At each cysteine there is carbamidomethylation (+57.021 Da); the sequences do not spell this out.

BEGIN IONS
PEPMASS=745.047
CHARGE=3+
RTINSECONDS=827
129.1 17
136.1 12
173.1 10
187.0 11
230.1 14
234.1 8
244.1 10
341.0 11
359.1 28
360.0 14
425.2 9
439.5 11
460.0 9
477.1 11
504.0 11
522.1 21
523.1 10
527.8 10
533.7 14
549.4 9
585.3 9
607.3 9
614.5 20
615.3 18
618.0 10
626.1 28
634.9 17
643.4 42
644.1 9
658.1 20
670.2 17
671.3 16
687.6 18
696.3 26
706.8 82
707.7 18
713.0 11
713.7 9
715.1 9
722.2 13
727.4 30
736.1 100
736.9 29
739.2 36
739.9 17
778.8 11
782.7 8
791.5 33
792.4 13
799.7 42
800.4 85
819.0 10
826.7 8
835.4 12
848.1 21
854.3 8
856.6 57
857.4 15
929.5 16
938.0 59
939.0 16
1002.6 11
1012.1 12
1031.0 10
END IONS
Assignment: DGGEYIQGQGPPRPQQPRPR (99%)
Mods: none; Molecular formula: C95H149N33O30; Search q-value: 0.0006; Organism: Drosophila melanogaster; Measured neutral mass: 2232.119 Da; Order taken from the database: G8-Q9, G10-R20
Fragment assignments: 736.1 [y(13)(2+)], 800.4 [y(14)(2+)], 706.8 [y(19)(3+)], 938.0 [y(16)(2+)], 856.6 [y(15)(2+)], 643.4 [y(11)(2+)], 739.2 [precursor-18(3+)], 359.1 [b(4)], 522.1 [b(5)], 230.1 [b(3)], 136.1 [imm Y], 1002.6 [y(17)(2+)], 504.0 [b(5)-18], 341.0 [b(4)-18], 173.1 [b(2)], 1031.0 [y(18)(2+)], 523.1 [b(5) isotope]

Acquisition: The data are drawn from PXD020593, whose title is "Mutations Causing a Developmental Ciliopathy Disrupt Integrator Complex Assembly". The study covers Drosophila melanogaster and Homo sapiens. The sample: strain: S2. Proteins were digested with trypsin. Measured on Orbitrap Fusion. Fragments were measured at unit resolution, so match them within 0.5 m/z.